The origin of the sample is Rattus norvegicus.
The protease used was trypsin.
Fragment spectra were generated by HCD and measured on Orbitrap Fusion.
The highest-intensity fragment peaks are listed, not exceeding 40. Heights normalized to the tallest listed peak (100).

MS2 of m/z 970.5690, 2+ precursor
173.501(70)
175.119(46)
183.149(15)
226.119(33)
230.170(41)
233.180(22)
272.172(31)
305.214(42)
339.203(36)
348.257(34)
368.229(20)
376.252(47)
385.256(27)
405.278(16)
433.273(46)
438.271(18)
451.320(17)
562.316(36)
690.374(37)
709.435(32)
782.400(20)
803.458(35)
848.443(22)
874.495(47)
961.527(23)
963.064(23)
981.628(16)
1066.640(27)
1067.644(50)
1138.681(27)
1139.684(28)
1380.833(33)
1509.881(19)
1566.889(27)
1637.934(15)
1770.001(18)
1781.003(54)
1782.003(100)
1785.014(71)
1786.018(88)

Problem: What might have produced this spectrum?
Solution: [+304.2071]-AGEQLAPFLPQLVPR
Confidence in the match: 95%

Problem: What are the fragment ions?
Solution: b6+ (874.495), b1+ (376.252), y1+ (175.119), b2+ (433.273), tag ion (305.214), b4+ (690.374), b3+ (562.316), int. LPQ (339.203), b5+ (803.458), a1+ (348.257), y6+ (709.435), y2+ (272.172), y9+ (1066.640), int. PQLV (438.271), a2+ (405.278)

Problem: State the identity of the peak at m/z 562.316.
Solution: Identity of m/z 562.316: b3+ - the first 3 residues (AGE), charge 1+.

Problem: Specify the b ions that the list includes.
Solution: b1, b2, b3, b4, b5 and b6.

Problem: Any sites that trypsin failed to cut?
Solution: No missed sites.

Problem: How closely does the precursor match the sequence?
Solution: Error in ppm: +1.0 (calculated m/z 970.5681).